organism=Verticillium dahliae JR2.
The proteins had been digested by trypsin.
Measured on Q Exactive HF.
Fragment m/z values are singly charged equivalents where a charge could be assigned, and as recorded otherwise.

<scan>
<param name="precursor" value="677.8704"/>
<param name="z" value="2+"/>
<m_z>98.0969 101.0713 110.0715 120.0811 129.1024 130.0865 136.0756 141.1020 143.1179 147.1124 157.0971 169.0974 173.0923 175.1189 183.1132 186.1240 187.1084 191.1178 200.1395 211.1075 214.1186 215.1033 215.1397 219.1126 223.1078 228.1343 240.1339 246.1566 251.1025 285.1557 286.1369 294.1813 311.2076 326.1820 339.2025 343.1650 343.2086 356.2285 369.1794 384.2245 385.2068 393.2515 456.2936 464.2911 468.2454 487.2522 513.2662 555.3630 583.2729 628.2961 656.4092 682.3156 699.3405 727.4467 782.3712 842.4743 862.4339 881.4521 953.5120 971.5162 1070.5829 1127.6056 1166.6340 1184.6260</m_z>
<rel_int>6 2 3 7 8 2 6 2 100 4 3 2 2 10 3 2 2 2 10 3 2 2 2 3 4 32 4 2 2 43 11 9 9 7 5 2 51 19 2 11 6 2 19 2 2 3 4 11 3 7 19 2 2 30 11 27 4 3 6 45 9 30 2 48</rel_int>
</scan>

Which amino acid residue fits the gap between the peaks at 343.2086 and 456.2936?
Measured gap 113.0850 versus residue mass 113.0841: a match to leucine or isoleucine (L/I).

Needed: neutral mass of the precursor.
By the relation M = (m/z − 1.00728) × 2, M is 1353.726 Da.

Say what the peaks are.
[(175.1189, "y1"), (246.1566, "y2"), (343.2086, "y3"), (456.2936, "y4"), (555.3630, "y5"), (656.4092, "y6"), (727.4467, "y7"), (842.4743, "y8"), (971.5162, "y9"), (1070.5829, "y10"), (1127.6056, "y11"), (1184.6260, "y12"), (228.1343, "b2"), (285.1557, "b3"), (384.2245, "b4"), (513.2662, "b5"), (628.2961, "b6"), (326.1820, "y3-NH3"), (953.5120, "y9-H2O"), (782.3712, "b8-H2O"), (143.1179, "a1"), (200.1395, "a2"), (356.2285, "a4"), (129.1024, "int. GV-CO"), (141.1020, "int. PA-CO"), (157.0971, "int. GV"), (169.0974, "int. PA"), (173.0923, "int. AT"), (214.1186, "int. GGV")]

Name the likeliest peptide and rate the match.
[Carbamidomethyl]-LGGVEDATVIPAR - probable

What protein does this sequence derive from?
D-amino-acid oxidase (VDGE_09915, A0A444RSA9), residues 199 to 211 (shared; other genes: 1).

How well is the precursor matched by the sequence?
Referenced to the computed m/z of 677.8699, the error is +0.8 ppm.

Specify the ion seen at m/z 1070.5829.
The annotation at m/z 1070.5829 is y10, which stands for the last 10 residues (VEDATVIPAR), charge 1+.